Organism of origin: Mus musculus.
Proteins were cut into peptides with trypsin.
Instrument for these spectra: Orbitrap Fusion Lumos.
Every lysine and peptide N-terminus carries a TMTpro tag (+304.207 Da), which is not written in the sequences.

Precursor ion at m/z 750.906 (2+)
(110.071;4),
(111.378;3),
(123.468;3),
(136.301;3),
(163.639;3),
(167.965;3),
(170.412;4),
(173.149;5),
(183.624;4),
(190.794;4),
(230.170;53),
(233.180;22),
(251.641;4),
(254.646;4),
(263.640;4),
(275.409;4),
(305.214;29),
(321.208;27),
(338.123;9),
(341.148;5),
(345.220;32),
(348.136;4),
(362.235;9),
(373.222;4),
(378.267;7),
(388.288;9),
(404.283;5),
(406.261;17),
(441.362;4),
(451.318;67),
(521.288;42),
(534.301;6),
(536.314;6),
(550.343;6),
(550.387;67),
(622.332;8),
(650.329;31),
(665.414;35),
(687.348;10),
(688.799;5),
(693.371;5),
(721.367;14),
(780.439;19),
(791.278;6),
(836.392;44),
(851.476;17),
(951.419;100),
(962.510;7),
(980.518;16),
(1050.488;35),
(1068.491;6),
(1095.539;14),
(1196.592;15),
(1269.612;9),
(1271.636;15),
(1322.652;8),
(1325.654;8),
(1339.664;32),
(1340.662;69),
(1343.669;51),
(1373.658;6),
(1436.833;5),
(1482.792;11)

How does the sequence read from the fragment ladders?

The precursor's neutral mass is 1499.797 Da, given m/z 750.906 and charge 2+.

The y series goes from the C-terminus, and its starting value is water plus a proton (19.018):
y1 451.318: +432.300 = K(+304.21)
y2 550.387: +99.069 = V
y3 665.414: +115.027 = D
y4 780.439: +115.025 = D
y5 851.476: +71.037 = A
y6 980.518: +129.042 = E
y7 1095.539: +115.021 = D
Gap from the last y ion to MH+: 405.27 = T with the terminal +304.21

b ladder as read from the N-terminus, with a proton (1.007) as the base:
b1 406.261: +405.254 = T with the terminal +304.21
b2 521.288: +115.027 = D
b3 650.329: +129.041 = E
b4 721.367: +71.038 = A
b5 836.392: +115.025 = D
b6 951.419: +115.027 = D
b7 1050.488: +99.069 = V
MH+ less water exceeds the last b ion by 432.31, corresponding to K(+304.21)

This spectrum was matched to TDEADDVK, which has a computed mass of 1499.796 Da.

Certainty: high
Peak labels:
b6 951.42
y1 451.32
y2 550.39
b5 836.39
b2 521.29
b7 1050.49
y3 665.41
b3 650.33
whole tag 305.21
y4 780.44
y5 851.48
b1 406.26
y6 980.52
b4 721.37
y7 1095.54
a3 622.33
a1 378.27
y6-H2O 962.51
a4 693.37